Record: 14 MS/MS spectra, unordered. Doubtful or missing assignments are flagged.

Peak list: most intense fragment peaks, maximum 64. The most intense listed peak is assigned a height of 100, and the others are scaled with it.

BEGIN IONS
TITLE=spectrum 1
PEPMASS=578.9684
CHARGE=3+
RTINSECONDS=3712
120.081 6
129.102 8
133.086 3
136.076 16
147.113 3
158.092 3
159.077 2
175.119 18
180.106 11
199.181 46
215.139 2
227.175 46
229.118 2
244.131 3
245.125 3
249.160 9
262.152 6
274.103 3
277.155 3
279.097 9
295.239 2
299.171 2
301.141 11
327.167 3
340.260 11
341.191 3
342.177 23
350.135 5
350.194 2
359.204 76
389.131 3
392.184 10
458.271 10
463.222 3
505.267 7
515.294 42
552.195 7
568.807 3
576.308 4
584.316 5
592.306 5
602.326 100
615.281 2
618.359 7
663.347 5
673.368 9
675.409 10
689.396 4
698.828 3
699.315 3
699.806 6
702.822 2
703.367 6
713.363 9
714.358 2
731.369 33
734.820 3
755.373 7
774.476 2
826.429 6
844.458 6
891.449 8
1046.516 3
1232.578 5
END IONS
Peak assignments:
y1: 175.119
y2: 262.152
y3: 359.204
y3^2: 180.106
y4: 458.271
y5: 515.294
y6: 602.326
y7: 731.369
y8: 844.458
y10: 1046.516
y12: 1232.578
b2: 227.175
b3: 340.260
b5: 618.359
b6: 689.396
b8: 891.449
y1-NH3: 158.092
y2-NH3: 245.125
y3-H2O: 341.191
y3-NH3: 342.177
y6-H2O: 584.316
y7-H2O: 713.363
a2: 199.181
internal SGV: 244.131
internal IY-CO: 249.160
internal AS[Formyl]S: 274.103
internal IY: 277.155
internal YD: 279.097
internal YDA: 350.135
internal DAS[Formyl]S: 389.131
internal IYD: 392.184
internal IYDA: 463.222
internal LIYD: 505.267
imm. Y: 136.076
Assignment: LLIYDAS[Formyl]SLESGVPSR
Probability correct: 0.45
Next best: LLIYDASS[Formyl]LESGVPSR (0.45)
The site of the modification is ambiguous.
Protein's organism: Homo sapiens

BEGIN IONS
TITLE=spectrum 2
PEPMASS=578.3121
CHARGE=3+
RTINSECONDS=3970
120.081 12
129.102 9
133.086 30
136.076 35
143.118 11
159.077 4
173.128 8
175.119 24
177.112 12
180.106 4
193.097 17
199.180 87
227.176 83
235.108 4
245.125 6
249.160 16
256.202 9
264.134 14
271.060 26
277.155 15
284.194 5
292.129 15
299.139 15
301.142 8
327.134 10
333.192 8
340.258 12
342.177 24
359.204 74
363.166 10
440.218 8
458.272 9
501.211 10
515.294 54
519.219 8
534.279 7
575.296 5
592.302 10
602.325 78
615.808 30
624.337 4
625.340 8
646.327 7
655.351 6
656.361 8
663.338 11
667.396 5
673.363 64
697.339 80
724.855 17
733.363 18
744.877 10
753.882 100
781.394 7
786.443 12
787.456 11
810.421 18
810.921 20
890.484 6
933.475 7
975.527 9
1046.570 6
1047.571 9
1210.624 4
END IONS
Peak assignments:
y1: 175.119
y3: 359.204
y3^2: 180.106
y4: 458.272
y5: 515.294
y6: 602.325
y12^2: 615.808
y13^2: 697.339
y14^2: 753.882
y15^2: 810.421
b2: 227.176
b3: 340.258
y2-NH3: 245.125
y3-NH3: 342.177
y14-H2O^2: 744.877
a2: 199.180
internal SA: 159.077
internal IY-CO: 249.160
internal IY: 277.155
imm. Y: 136.076
y15^2 isotope: 810.921
Assignment: LLIYSAS[Formyl]NLQSGVPSR
Probability correct: 0.45
Next best: LLIYS[Formyl]ASNLQSGVPSR (0.40); something unlisted (0.15)
The site of the modification is ambiguous.
Protein's organism: Homo sapiens

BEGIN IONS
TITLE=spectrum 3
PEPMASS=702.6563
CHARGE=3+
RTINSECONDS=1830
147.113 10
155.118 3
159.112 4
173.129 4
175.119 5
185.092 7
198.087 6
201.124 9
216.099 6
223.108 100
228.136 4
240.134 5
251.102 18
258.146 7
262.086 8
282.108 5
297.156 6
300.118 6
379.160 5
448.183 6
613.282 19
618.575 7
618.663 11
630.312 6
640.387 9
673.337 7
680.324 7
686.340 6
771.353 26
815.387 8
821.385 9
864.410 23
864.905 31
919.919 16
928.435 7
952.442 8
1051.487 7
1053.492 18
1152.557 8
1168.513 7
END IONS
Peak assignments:
y1: 147.113
y6: 686.340
y7: 815.387
y8: 952.442
y9: 1053.492
y10: 1152.557
y13^2: 771.353
y15^2: 864.410
y16^2: 928.435
b2: 251.102
b3: 379.160
y2-H2O: 258.146
y16-NH3^2: 919.919
b4-H2O: 448.183
a2: 223.108
internal VT-CO: 173.129
internal QS-H2O: 198.087
internal VT: 201.124
internal QS: 216.099
internal QV: 228.136
internal TC[Carbamidomethyl]: 262.086
y15^2 isotope: 864.905
Assignment: SYQSVTC[Carbamidomethyl]QVTHEGH[Oxidation]TVEK
Probability correct: 0.70
Next best: something unlisted (0.30)

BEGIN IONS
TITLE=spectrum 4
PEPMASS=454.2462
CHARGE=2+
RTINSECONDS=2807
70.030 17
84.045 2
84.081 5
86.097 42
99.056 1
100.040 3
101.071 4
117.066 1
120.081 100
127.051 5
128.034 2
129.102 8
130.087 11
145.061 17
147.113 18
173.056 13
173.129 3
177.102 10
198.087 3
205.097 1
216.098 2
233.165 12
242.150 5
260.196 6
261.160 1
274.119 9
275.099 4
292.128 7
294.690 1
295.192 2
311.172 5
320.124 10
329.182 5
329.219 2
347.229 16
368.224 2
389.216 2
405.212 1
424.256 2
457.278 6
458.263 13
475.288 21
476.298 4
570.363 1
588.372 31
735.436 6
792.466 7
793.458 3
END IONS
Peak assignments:
y1: 147.113
y2: 260.196
y3: 347.229
y4: 475.288
y5: 588.372
y5^2: 294.690
y6: 735.436
y6^2: 368.224
y7: 792.466
b2: 173.056
b3: 320.124
y1-H2O: 129.102
y1-NH3: 130.087
y3-H2O: 329.219
y4-H2O: 457.278
y4-NH3: 458.263
y5-H2O: 570.363
a2: 145.061
a3: 292.128
internal GF-CO: 177.102
internal QS-H2O: 198.087
internal GF: 205.097
internal QS: 216.098
internal FI-CO: 233.165
internal IQ: 242.150
internal FI: 261.160
internal IQS-H2O: 311.172
internal IQS: 329.182
internal FIQ: 389.216
imm. Q-NH3: 84.045
imm. K-NH3: 84.081
imm. L/I: 86.097
imm. Q: 101.071
imm. F: 120.081
Assignment: N[Deamidated]GFIQSLK
Probability correct: 0.99
Molecular formula: C41H66N10O13
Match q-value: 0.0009
Protein's organism: Staphylococcus aureus
Order taken from the database: none

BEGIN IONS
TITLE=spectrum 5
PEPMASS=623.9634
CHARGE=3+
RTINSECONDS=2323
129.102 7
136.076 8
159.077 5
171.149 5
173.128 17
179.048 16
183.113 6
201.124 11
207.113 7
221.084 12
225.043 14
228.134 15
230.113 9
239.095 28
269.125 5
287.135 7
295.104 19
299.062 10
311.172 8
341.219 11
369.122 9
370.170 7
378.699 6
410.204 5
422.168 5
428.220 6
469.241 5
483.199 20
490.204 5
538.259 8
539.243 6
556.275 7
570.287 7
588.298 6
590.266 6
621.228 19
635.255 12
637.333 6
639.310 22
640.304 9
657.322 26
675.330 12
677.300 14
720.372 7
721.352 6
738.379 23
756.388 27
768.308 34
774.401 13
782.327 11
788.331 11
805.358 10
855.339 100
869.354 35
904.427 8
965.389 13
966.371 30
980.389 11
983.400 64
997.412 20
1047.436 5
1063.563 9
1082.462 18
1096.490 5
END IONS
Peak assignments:
y1: 179.048
y5: 635.255
y6: 782.327
y7: 869.354
y8: 997.412
y9: 1096.490
b2: 201.124
b6: 588.298
b7: 675.330
b8: 774.401
y8-NH3: 980.389
y8-H2O^2: 490.204
b2-H2O: 183.113
b3-H2O: 311.172
b5-H2O: 469.241
b6-H2O: 570.287
b7-H2O: 657.322
b8-H2O: 756.388
a2: 173.128
internal TQG-H2O: 269.125
internal TQG: 287.135
Assignment: VTQGTTSVVQSFNR[Methyl]GDC[Carbamidomethyl]
Probability correct: 0.50
Next best: VTQGTTSVVQSFNRGD[Methyl]C[Carbamidomethyl] (0.30); something unlisted (0.20)
The site of the modification is ambiguous.

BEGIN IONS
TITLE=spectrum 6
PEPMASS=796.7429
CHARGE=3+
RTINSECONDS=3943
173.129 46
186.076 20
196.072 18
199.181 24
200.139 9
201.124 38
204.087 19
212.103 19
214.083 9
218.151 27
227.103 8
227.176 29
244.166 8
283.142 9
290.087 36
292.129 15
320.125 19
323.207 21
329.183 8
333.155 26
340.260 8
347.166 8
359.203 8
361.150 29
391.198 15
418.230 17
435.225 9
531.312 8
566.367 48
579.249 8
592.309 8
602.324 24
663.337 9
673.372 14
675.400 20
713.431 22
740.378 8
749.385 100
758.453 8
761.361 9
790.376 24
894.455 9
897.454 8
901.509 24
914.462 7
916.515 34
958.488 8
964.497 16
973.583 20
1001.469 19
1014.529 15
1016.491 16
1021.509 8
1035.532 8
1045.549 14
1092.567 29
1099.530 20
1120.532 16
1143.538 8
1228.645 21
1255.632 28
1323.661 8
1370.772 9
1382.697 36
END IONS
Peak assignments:
y2: 218.151
y4: 418.230
y5: 531.312
y7: 758.453
y9: 916.515
y12: 1228.645
y19^2: 1014.529
b2: 214.083
b3: 361.150
b9: 1045.549
b19^2: 1021.509
y2-H2O: 200.139
y2-NH3: 201.124
y3-H2O: 329.183
y13-H2O^2: 663.337
b2-H2O: 196.072
b10-NH3: 1143.538
a3: 333.155
Assignment: [Acetyl]-NGFIQSLKDDPSQSANLLAEAK
Probability correct: 0.35
Next best: something unlisted (0.65)

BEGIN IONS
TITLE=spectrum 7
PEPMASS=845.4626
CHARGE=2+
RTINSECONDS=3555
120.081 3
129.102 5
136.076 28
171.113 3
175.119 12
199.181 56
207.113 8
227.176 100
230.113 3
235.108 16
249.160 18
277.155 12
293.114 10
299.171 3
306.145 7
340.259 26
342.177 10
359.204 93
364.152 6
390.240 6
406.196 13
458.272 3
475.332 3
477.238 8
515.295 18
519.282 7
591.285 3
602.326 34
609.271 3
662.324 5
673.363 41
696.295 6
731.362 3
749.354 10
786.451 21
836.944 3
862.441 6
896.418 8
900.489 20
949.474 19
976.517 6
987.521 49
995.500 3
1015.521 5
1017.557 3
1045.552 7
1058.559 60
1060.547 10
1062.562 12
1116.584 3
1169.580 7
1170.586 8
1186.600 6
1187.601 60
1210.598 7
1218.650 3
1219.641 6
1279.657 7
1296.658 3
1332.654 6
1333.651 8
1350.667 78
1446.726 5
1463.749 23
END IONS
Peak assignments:
y1: 175.119
y3: 359.204
y4: 458.272
y5: 515.295
y6: 602.326
y7: 673.363
y8: 786.451
y12: 1187.601
y13: 1350.667
y14: 1463.749
b2: 227.176
b3: 340.259
b9: 1017.557
y3-NH3: 342.177
y12-NH3: 1170.586
y13-H2O: 1332.654
y13-NH3: 1333.651
y14-NH3: 1446.726
a2: 199.181
parent-NH3^2: 836.944
internal YA-CO: 207.113
internal AAS: 230.113
internal YA: 235.108
internal IY-CO: 249.160
internal IY: 277.155
internal YAA: 306.145
internal LIY: 390.240
imm. Y: 136.076
Assignment: LLIYAASD[Carbamidomethyl]LASGVPSR
Probability correct: 0.70
Next best: something unlisted (0.30)

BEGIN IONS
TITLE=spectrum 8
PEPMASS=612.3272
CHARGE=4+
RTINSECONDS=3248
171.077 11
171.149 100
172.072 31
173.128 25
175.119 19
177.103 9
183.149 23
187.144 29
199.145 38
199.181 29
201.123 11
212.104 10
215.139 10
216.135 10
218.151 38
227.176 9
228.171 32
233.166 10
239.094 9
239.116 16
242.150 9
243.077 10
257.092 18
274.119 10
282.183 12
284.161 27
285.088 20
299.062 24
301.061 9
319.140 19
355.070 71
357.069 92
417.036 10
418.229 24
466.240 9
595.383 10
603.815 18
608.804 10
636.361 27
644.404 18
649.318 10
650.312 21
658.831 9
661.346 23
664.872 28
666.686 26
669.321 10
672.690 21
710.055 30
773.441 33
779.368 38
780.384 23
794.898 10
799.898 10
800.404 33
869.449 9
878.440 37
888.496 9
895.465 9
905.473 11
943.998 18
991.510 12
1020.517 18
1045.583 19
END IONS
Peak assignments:
y2: 218.151
y4: 418.229
y6: 644.404
y7: 773.441
y9: 1045.583
y12^2: 664.872
y17^2: 943.998
y19^3: 710.055
b2: 172.072
b3: 319.140
b8: 888.496
y2-NH3: 201.123
internal PSV: 284.161
Assignment: NGFIQSLKDDPSVSK[Carbamidomethyl]EILAEAK
Probability correct: 0.35
Next best: something unlisted (0.65)

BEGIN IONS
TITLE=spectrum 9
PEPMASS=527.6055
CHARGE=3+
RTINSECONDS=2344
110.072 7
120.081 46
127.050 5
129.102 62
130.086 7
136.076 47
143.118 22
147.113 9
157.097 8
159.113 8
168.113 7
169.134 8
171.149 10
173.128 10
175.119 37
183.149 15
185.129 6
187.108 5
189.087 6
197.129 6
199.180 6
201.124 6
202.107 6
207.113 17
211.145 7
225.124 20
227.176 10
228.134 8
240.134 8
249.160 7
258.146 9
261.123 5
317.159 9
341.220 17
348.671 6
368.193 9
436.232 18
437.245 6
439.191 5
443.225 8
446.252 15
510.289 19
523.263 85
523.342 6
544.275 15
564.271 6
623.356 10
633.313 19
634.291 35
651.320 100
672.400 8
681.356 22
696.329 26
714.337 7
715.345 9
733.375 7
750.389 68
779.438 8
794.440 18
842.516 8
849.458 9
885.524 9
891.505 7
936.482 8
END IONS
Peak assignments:
y1: 175.119
y3: 436.232
y4: 523.263
y5: 651.320
y6: 750.389
y7: 849.458
y8: 936.482
b1: 157.097
b2: 258.146
b4: 443.225
b5: 544.275
y5-H2O: 633.313
y5-NH3: 634.291
y5-H2O^2: 317.159
b2-H2O: 240.134
b3-H2O: 368.193
b7-H2O: 714.337
a1: 129.102
internal SV-CO: 159.113
internal SV: 187.108
internal TS: 189.087
internal VQ: 228.134
imm. F: 120.081
Assignment: [Carbamidomethyl]-VTQGTTSVVQSFNR
Probability correct: 0.90
Molecular formula: C66H109N21O24
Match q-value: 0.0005
Order taken from the database: Q3-G4, F12-N13

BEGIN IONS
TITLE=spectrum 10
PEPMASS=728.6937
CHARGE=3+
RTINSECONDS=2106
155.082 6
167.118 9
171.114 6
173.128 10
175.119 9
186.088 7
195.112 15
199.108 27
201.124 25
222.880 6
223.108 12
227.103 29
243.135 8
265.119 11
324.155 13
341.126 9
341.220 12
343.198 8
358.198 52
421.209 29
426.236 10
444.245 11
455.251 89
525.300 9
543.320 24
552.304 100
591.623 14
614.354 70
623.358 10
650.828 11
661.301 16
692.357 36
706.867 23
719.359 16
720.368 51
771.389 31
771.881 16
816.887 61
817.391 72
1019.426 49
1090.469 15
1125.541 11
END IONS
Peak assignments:
y3: 358.198
y4: 455.251
y5: 552.304
b3: 343.198
b4: 444.245
b5: 543.320
b6: 614.354
b15^2: 816.887
y2-H2O: 243.135
b4-H2O: 426.236
b5-H2O: 525.300
internal PP-CO: 167.118
internal VA: 171.114
internal TV-CO: 173.128
internal PP: 195.112
internal PT: 199.108
internal TV: 201.124
internal PE: 227.103
internal PPE: 324.155
internal PPPE: 421.209
internal PSTC[Carbamidomethyl]SK: 661.301
b15^2 isotope: 817.391
Assignment: VDKTVAPSTC[Carbamidomethyl]SKPTC[Carbamidomethyl]PPPEL
Probability correct: 0.90
Molecular formula: C93H154N24O32S2
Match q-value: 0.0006
Order taken from the database: V1-K3, P7-C15, P18-L20

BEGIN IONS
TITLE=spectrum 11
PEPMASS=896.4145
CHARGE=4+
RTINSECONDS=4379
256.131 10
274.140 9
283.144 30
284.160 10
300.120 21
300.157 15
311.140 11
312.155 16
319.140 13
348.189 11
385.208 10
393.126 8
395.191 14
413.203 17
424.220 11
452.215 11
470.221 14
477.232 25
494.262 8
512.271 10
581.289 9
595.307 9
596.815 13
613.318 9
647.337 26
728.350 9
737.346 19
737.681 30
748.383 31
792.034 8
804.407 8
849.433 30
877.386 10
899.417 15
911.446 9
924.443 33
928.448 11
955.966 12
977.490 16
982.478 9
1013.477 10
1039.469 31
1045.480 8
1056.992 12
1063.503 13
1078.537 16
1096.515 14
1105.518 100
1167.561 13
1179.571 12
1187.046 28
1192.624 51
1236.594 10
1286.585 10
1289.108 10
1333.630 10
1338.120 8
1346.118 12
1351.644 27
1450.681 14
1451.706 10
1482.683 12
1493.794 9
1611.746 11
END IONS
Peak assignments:
y3: 424.220
y8: 924.443
y9: 1039.469
y10: 1167.561
y12: 1482.683
y13: 1611.746
y15^2: 899.417
y16^2: 955.966
y17^2: 1013.477
y18^2: 1056.992
y19^2: 1105.518
y19^3: 737.346
y20^2: 1187.046
y22^2: 1289.108
y23^2: 1346.118
b3: 274.140
b10: 1063.503
y19-H2O^2: 1096.515
b3-H2O: 256.131
b10-H2O: 1045.480
internal PSD: 300.120
internal NGF: 319.140
internal TC[Carbamidomethyl]M: 393.126
internal PSDI: 413.203
y19^3 isotope: 737.681
Assignment: SVSLTC[Carbamidomethyl]MINGFYPSDISVEWEKN[Deamidated]GKAEDNYK
Probability correct: 0.98
Molecular formula: C157H236N38O54S2
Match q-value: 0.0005
Order taken from the database: S1-S3, L4-I8, S17-V18, W20-E21, G24-D28, N29-K31

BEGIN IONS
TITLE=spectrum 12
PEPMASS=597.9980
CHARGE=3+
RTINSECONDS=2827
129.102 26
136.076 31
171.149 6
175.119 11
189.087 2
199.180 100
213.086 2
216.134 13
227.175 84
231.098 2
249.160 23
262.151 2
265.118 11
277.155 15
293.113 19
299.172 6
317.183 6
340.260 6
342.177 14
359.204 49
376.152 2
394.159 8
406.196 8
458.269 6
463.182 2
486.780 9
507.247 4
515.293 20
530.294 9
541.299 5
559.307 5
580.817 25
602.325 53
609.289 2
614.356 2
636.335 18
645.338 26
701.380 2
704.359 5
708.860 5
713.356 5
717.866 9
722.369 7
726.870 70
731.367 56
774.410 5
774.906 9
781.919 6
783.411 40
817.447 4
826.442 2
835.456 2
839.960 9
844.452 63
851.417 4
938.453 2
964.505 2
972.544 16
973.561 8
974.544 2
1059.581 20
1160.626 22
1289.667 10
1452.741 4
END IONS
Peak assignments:
y1: 175.119
y2: 262.151
y3: 359.204
y4: 458.269
y5: 515.293
y6: 602.325
y7: 731.367
y8: 844.452
y12: 1289.667
y12^2: 645.338
y13: 1452.741
y13^2: 726.870
y14^2: 783.411
y15^2: 839.960
b2: 227.175
b3: 340.260
y3-NH3: 342.177
y7-H2O: 713.356
y8-H2O: 826.442
y12-H2O^2: 636.335
y13-H2O^2: 717.866
y14-H2O^2: 774.410
y14-NH3^2: 774.906
a2: 199.180
internal ST: 189.087
internal IY-CO: 249.160
internal IY: 277.155
imm. Y: 136.076
Assignment: LLIYK[Carboxymethyl]ASTLESGVPSR
Probability correct: 0.70
Next best: something unlisted (0.30)

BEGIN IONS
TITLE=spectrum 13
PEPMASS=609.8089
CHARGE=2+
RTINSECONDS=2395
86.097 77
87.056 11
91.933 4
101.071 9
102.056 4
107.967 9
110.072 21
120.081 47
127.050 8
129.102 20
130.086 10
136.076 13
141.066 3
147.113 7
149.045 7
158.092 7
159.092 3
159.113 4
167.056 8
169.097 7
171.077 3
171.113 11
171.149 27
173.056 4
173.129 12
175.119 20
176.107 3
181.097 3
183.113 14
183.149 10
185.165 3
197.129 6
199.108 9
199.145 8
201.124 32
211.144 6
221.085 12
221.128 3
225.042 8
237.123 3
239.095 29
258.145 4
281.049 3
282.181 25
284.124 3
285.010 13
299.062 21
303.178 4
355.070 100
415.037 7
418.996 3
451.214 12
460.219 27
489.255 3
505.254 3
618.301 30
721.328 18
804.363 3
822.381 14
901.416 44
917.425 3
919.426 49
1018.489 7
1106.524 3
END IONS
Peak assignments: no assignments
Assignment: unknown

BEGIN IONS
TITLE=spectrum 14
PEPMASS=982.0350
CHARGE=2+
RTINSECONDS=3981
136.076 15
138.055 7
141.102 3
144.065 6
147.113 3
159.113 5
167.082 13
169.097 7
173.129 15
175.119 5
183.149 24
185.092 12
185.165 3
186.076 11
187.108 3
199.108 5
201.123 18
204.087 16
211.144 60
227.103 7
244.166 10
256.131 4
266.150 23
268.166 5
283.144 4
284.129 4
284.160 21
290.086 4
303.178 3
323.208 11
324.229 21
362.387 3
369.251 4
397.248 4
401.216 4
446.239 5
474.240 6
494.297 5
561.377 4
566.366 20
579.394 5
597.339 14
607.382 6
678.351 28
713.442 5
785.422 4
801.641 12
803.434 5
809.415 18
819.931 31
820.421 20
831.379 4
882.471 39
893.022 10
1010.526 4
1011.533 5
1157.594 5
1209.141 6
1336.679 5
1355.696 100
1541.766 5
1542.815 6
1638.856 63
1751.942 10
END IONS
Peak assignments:
y1: 175.119
y3: 401.216
y5: 597.339
y7: 785.422
y8: 882.471
y9: 1010.526
y10: 1157.594
y12: 1355.696
y12^2: 678.351
y15: 1638.856
y15^2: 819.931
y16: 1751.942
b2: 211.144
b3: 324.229
b6: 607.382
a2: 183.149
internal SV-CO: 159.113
internal PS-H2O: 167.082
internal SV-H2O: 169.097
internal PS: 185.092
internal SV: 187.108
internal PT: 199.108
internal PE: 227.103
internal PSV-H2O: 266.150
internal PSV: 284.160
internal IPSV: 397.248
internal PIPSV: 494.297
y9 isotope: 1011.533
Assignment: IPIPSVPTFQPSTPVPER isolated at M+1
Probability correct: 0.99
Molecular formula: C91H144N22O26
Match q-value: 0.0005
Protein's organism: Homo sapiens
Order taken from the database: I1-P2, P4-V6, P7-T8, S12-T13, P14-V15, P16-E17

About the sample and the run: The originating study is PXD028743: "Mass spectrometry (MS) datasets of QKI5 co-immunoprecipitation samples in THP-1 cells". Material from Homo sapiens was analysed. Recorded for this sample: strain: THP-1; material: nuclear lysate; treatment: IgG control immunoprecipitation. The sample was digested using trypsin. Mass spectrometer Q Exactive, fragmentation HCD.